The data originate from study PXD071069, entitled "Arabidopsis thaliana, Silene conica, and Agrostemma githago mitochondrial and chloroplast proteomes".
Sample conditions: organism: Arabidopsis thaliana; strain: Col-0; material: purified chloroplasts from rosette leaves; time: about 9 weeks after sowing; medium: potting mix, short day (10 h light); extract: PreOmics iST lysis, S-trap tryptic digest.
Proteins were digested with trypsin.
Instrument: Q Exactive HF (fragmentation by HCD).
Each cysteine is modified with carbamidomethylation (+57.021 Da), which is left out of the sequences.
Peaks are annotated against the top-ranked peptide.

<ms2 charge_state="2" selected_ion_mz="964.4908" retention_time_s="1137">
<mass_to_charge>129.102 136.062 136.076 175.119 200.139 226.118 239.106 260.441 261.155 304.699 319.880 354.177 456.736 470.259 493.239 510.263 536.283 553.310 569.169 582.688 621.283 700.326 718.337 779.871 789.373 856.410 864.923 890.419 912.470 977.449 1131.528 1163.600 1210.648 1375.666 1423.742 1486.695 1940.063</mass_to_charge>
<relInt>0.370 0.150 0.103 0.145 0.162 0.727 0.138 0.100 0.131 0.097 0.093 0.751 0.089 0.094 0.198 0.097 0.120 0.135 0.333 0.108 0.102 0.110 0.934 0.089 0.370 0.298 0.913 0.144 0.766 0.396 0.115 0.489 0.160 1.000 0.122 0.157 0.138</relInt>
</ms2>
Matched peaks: y2 at 261.16; y6 at 621.28; y7 at 718.34; y8 at 789.37; y9 at 890.42; y10 at 977.45; y14 at 1375.67; y17²⁺ at 864.92; b2 at 200.14; b5 at 553.31; b12 at 1210.65; y1-H2O at 129.10; y7-H2O at 700.33; y15-NH3 at 1486.70; y17-NH3²⁺ at 856.41; b5-NH3 at 536.28; internal PQ at 226.12; internal PQQ at 354.18
Match: AKPQQPSTLSTAPSGSENK, 0.90
Calculated monoisotopic mass: 1926.9647 Da
Share of listed intensity explained: 67%
Bond coverage: 8 of 18
Neutral mass: 1926.967 Da
Order not fixed by the main ion series: A1-K2, P3-Q5, P6-L9, S14-E17, N18-K19